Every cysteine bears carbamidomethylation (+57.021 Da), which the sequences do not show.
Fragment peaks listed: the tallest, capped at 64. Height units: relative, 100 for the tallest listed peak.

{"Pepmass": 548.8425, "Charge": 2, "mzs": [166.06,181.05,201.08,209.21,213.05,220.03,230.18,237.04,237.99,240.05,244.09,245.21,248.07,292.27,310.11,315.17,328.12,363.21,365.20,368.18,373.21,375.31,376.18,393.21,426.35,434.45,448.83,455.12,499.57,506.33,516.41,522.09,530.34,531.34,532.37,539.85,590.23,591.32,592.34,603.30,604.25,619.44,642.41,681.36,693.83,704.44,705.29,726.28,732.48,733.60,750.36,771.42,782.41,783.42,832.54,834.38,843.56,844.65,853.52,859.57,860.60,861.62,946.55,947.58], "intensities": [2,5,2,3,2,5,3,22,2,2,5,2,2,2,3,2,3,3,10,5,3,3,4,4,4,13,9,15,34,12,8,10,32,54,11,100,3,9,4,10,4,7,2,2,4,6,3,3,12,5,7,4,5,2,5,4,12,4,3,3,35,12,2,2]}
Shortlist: {"VHQLLLQNK[+4.0251]": "99%"}
Modifications: a SILAC label on K9
Molecular formula: C49H81[2H]4N15O13
Explained intensity: 53%
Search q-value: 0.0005
Protein: Carboxyl-terminal PDZ ligand of neuronal nitric oxide synthase protein (NOS1AP, O75052)
Position in protein: 335-343
Observed mass: 1095.670 Da
Residues the ladder does not order: none
Interpreted peaks:
- y3 +QNK[+4.0251], 393.21
- y4 +L, 506.33
- y5 +L, 619.44
- y6 +L, 732.48
- y7 +Q, 860.60
- y8^2+ +H, 499.57
- b2 +VH, 237.04
- b3 +Q, 365.20
- b5 +LL, 591.32
- b6 +L, 704.44
- b7 +Q, 832.54
- b8 +N, 946.55
- y2-NH3, 248.07
- y3-H2O, 375.31
- y3-NH3, 376.18
- y7-NH3, 843.56
- a2, 209.21
- precursor-H2O^2+, 539.85
- b6 iso1, 705.29
- y6 iso1, 733.60
- y7-NH3 iso1, 844.65
- y7 iso1, 861.62

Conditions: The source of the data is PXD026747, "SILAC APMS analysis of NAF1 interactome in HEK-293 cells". Sample: Homo sapiens. Recorded for this sample: strain: Flp-In T-REx 293; material: cells; time: 3 h induction. The protease used was trypsin. Instrument | LTQ Orbitrap Elite. Expect fragment mass errors of up to 0.5 m/z.